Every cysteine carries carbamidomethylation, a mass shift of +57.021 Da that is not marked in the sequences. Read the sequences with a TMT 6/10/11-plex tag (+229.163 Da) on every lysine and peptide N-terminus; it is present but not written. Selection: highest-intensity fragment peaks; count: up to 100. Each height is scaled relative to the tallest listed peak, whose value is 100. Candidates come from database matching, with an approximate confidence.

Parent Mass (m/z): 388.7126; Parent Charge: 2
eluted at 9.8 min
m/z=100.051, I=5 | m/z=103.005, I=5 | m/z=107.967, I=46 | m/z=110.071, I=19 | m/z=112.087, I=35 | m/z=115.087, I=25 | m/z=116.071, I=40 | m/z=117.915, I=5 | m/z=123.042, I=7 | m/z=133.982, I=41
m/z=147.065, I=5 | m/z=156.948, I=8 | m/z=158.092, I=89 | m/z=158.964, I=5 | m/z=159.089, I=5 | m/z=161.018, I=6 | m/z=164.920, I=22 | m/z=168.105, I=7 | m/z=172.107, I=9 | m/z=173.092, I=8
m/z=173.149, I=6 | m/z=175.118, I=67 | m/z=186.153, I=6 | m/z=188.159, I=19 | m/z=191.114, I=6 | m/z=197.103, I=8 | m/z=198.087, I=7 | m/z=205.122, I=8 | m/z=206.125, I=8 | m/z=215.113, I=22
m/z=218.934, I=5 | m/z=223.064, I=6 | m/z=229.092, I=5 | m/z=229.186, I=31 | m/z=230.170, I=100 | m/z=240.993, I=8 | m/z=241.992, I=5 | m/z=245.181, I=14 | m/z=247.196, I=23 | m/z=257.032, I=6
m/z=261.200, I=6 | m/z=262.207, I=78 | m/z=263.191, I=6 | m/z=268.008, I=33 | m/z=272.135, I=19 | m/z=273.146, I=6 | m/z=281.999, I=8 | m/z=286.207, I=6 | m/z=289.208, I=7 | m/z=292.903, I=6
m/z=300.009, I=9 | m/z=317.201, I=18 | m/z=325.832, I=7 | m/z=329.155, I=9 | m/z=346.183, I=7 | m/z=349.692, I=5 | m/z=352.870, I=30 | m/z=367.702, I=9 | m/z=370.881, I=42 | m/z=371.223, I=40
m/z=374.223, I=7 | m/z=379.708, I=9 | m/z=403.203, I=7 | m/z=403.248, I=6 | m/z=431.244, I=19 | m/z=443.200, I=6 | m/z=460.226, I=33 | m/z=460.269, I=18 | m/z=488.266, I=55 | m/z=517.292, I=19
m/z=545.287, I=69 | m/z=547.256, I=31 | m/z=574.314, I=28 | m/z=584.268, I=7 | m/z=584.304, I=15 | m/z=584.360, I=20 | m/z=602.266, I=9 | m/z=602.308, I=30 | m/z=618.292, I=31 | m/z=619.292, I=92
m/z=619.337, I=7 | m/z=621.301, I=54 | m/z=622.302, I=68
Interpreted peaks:
m/z 175.118: y1 +R
m/z 346.183: y4 +GGG
m/z 403.203: y5 +G
m/z 460.226: y6 +G
m/z 317.201: b1 +S
m/z 374.223: b2 +G
m/z 431.244: b3 +G
m/z 488.266: b4 +G
m/z 545.287: b5 +G
m/z 602.308: b6 +G
m/z 158.092: y1-17
m/z 215.113: y2-17
m/z 272.135: y3-17
m/z 329.155: y4-17
m/z 443.200: y6-17
m/z 289.208: a1
m/z 403.248: a3
m/z 460.269: a4
m/z 517.292: a5
m/z 574.314: a6
m/z 379.708: prec-18^2+
m/z 229.092: int GGGG
m/z 112.087: R-17 immonium
m/z 230.170: intact tag
Best candidate: SGGGGGR
Match probability: 0.98
Modified residues: only the fixed ones | Chemical formula: C27[13C]4H54N11[15N]O11 | Matched intensity: 39% | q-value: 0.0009 | Stretches of unproven order: none

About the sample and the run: The sample comes from Mus musculus. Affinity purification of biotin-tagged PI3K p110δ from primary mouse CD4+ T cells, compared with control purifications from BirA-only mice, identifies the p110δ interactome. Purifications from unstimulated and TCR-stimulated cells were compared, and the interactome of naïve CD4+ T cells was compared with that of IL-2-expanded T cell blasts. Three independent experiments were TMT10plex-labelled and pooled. Sample conditions: material: CD4+ T cell blasts; extract: streptavidin affinity purification; mixed: p110δ-AviTag vs control pull-down, unstimulated vs TCR-stimulated. The proteins had been digested by trypsin. Spectra were recorded on Q Exactive Plus using HCD fragmentation.